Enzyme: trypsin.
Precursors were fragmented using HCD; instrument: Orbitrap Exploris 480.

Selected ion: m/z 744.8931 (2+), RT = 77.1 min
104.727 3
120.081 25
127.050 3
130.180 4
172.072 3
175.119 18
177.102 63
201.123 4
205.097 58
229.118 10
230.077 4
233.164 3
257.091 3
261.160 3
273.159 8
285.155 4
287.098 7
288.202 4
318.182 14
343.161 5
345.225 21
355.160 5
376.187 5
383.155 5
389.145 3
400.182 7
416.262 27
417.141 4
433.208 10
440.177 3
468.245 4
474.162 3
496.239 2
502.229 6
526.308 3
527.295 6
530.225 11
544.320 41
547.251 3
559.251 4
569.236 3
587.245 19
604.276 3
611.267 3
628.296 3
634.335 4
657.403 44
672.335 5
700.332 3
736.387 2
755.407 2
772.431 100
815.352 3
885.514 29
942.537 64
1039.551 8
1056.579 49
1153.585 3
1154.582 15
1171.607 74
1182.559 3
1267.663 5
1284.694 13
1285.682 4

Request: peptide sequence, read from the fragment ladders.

The neutral mass calculated from the precursor m/z 744.8931 and charge 2+ is 1487.772 Da.

Reading the y ions from the C-terminus, with water plus a proton (19.018) as the start:
y1 175.119: +156.101 = R
y2 288.202: +113.083 = L/I
y3 345.225: +57.023 = G
y4 416.262: +71.037 = A
y5 544.320: +128.058 = Q
y6 657.403: +113.083 = L/I
y7 772.431: +115.028 = D
y8 885.514: +113.083 = L/I
y9 942.537: +57.023 = G
y10 1056.579: +114.042 = N
y11 1171.607: +115.028 = D
y12 1284.694: +113.087 = L/I
Last y -> MH+ (whole peptide): 204.08 = perhaps F + G (order unknown)

b series, N-terminal end first, starting from the mass of a proton (1.007):
b2 205.097: +204.090 = perhaps F + G (order unknown)
b3 318.182: +113.085 = L/I
b4 433.208: +115.026 = D
b5 547.251: +114.043 = N
b6 604.276: +57.025 = G

The steps fix <204.090>LDNGLDLQAGLR, where a mass stands for residues that they leave open. L = Leu or Ile.

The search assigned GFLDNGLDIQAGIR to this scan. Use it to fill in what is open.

204.090 = GF (calculated 204.090)
Peptide mass: 1487.773 Da (calculated).

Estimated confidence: 99%
Fragment ions: 772.431 (y7), 1171.607 (y11), 942.537 (y9), 177.102 (a2), 205.097 (b2), 1056.579 (y10), 657.403 (y6), 544.320 (y5), 885.514 (y8), 416.262 (y4), 120.081 (imm F), 345.225 (y3), 587.245 (b6-NH3), 175.119 (y1), 1154.582 (y11-NH3), 318.182 (b3), 1284.694 (y12), 530.225 (b5-NH3), 433.208 (b4), 229.118 (int LD), 1039.551 (y10-NH3), 400.182 (int LDNG), 287.098 (int DNG), 527.295 (y5-NH3), 376.187 (int FLD), 343.161 (int LDN), 1267.663 (y12-NH3), 201.123 (int LD-CO), 634.335 (y12-NH3^2), 285.155 (int NGL), 288.202 (y2), 230.077 (int DN), 172.072 (int NG), 233.164 (int FL-CO), 700.332 (b7-NH3), 261.160 (int FL), 604.276 (b6), 815.352 (b8-NH3), 547.251 (b5), 755.407 (y7-NH3), 736.387 (prec-NH3^2)